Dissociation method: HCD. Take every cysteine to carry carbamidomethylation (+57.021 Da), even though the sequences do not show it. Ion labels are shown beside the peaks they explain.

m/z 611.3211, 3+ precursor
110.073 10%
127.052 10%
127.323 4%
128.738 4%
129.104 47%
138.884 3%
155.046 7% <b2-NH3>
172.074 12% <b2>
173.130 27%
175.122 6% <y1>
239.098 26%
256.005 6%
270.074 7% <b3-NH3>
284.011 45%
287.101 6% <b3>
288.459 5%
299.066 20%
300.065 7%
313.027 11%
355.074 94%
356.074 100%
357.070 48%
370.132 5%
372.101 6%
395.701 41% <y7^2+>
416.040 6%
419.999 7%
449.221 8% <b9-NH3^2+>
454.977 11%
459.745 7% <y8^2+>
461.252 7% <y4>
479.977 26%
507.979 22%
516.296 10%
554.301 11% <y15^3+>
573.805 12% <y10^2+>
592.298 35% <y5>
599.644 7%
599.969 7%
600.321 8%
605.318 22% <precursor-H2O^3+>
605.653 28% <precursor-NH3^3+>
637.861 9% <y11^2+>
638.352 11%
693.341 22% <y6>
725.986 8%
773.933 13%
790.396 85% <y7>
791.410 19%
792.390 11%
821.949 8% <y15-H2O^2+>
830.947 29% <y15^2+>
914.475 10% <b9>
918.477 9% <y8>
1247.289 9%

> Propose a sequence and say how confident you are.
1) GNN(+0.98)GTIKVEKPTMQASR [0.99]